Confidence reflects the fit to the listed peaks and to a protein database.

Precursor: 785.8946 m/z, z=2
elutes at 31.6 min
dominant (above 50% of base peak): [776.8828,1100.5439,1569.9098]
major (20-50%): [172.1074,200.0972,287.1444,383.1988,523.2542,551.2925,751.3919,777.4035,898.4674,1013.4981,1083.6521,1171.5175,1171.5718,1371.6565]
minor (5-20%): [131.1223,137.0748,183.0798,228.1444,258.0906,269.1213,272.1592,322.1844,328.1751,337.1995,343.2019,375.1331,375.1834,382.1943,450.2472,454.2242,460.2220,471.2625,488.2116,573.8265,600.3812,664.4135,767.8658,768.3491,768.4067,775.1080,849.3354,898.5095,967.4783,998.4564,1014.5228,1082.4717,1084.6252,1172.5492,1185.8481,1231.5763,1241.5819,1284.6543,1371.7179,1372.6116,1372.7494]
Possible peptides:
1. QASLASDFSLTQFR [0.99]
Error: -2.6 ppm; Bonds covered: 8 of 13; Observed mass: 1569.775 Da; Residues whose order the peaks leave open: Q1-S3, F8-L10, F13-R14
Peak labels:
* 172.1074 = a2
* 183.0798 = b2-17
* 269.1213 = b3-18
* 272.1592 = internal-ASL
* 322.1844 = y2
* 383.1988 = b4-17
* 450.2472 = y3
* 454.2242 = b5-17
* 471.2625 = b5
* 551.2925 = y4
* 776.8828 = precursor-18^2
* 898.4674 = y7
* 1013.4981 = y8
* 1100.5439 = y9
* 1171.5718 = y10
* 1231.5763 = b12-18
* 1284.6543 = y11

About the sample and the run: Taxonomy: Opisthorchis viverrini. The sample: material: extracellular vesicles pelleting at 15,000 g (microvesicles); extract: EV cargo (luminal) proteins. The proteins had been digested by trypsin. Mass spectrometer used: TripleTOF 6600.